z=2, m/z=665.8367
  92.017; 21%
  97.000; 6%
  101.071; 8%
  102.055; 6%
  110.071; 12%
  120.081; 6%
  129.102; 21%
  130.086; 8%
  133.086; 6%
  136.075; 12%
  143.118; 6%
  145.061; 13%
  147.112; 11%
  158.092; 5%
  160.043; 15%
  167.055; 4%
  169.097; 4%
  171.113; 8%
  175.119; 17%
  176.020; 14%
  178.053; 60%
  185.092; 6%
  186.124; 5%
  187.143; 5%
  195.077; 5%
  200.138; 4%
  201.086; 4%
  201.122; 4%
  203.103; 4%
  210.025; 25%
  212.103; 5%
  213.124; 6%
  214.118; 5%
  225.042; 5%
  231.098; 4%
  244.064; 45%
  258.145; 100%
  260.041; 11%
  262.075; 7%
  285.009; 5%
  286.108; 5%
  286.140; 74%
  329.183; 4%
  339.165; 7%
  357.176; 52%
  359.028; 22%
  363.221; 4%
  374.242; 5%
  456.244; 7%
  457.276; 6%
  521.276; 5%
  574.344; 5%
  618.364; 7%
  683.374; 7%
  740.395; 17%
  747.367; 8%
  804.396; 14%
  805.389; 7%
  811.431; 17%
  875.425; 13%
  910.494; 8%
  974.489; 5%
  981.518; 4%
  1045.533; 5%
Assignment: D(+57.02)LAVAGPEM(+15.99)QVK
Match probability: 55%
Close rivals: (+57.02)-DLAVAGPEM(+15.99)QVK - 15%
Measured neutral mass: 1329.659 Da
Marked peaks (best match): 101.071 (immonium Q), 102.055 (immonium E), 129.102 (y1-H2O+), 130.086 (y1-NH3+), 143.118 (int AV-CO), 145.061 (a1+), 147.112 (y1+), 171.113 (int AV), 258.145 (a2+), 286.140 (b2+), 329.183 (a3+), 339.165 (b3-H2O+), 357.176 (b3+), 374.242 (y3+), 456.244 (b4+), 457.276 (y4-CH4SO+), 521.276 (y4+), 683.374 (y6-CH4SO+), 740.395 (y7-CH4SO+), 747.367 (y6+), 804.396 (y7+), 811.431 (y8-CH4SO+), 875.425 (y8+), 910.494 (y9-CH4SO+), 974.489 (y9+), 1045.533 (y10+)

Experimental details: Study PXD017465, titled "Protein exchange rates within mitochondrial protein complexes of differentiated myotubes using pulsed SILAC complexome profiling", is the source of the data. In terms of species, the sample is from Mus musculus. Sample conditions: strain: C2C12; material: differentiated myotubes, mitochondrial fraction; treatment: pulsed SILAC heavy arginine and lysine; time: 7 hours labelling. Proteins were proteolysed with trypsin. Instrument and fragmentation method: Q Exactive, HCD.